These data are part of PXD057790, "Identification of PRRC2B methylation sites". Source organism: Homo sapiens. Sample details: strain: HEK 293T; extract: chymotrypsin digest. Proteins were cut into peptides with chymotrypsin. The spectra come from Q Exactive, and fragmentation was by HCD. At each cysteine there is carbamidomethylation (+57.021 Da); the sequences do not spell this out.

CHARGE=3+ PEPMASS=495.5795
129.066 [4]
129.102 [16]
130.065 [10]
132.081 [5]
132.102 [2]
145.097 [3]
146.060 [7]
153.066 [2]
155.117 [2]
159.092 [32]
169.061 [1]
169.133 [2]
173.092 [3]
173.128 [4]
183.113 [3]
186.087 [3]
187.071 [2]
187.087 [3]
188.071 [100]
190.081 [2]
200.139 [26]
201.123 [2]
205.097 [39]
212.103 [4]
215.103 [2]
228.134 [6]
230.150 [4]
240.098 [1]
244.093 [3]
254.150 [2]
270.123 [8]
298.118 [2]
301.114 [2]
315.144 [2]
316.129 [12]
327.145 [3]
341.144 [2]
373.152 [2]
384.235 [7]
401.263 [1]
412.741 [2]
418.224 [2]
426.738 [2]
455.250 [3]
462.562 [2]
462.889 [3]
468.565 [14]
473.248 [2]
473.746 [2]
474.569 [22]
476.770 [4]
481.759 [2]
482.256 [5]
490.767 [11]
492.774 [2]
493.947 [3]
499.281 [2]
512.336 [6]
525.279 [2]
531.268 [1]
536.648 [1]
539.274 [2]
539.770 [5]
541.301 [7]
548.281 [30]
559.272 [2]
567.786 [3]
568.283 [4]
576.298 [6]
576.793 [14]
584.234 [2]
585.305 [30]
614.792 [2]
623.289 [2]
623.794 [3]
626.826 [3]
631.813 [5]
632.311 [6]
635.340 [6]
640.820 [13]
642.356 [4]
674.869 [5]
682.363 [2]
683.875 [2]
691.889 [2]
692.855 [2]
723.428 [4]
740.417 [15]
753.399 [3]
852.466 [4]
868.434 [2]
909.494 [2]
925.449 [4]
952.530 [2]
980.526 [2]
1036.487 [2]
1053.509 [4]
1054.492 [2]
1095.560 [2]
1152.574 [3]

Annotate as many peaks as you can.
205.10 -> y_1 +W; 228.13 -> b_2 +NI; 384.24 -> b_3 +R; 512.34 -> b_4 +K; 723.43 -> b_6 +PN; 852.47 -> b_7 +E; 426.74 -> b_7 2+; 909.49 -> b_8 +G; 455.25 -> b_8 2+; 980.53 -> b_9 +A; 490.77 -> b_9 2+; 1095.56 -> b_10 +D; 548.28 -> b_10 2+; 1152.57 -> b_11 +G; 576.79 -> b_11 2+; 640.82 -> b_12 2+ +Q; 187.09 -> y_1-H2O; 315.14 -> y_2-H2O; 316.13 -> y_2-NH3; 373.15 -> y_3-NH3; 418.22 -> b_7-NH3 2+; 481.76 -> b_9-H2O 2+; 482.26 -> b_9-NH3 2+; 539.27 -> b_10-H2O 2+; 539.77 -> b_10-NH3 2+; 567.79 -> b_11-H2O 2+; 568.28 -> b_11-NH3 2+; 631.81 -> b_12-H2O 2+; 632.31 -> b_12-NH3 2+; 200.14 -> a_2; 952.53 -> a_9; 244.09 -> internal-GAD; 301.11 -> internal-NEG; 341.14 -> internal-PNE; 584.23 -> internal-PNEGAD; 159.09 -> imm(W)

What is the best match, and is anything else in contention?
NIRKPNEGADGQW - 99%

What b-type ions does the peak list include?
b2, b3, b4, b6, b7, b8, b9, b10, b11 and b12.

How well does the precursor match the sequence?
We calculate m/z 495.5795, so the error is -0.1 ppm.

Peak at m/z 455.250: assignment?
The peak at m/z 455.250 is the ion b_8 2+, which here means the first 8 residues (NIRKPNEG), charge 2+.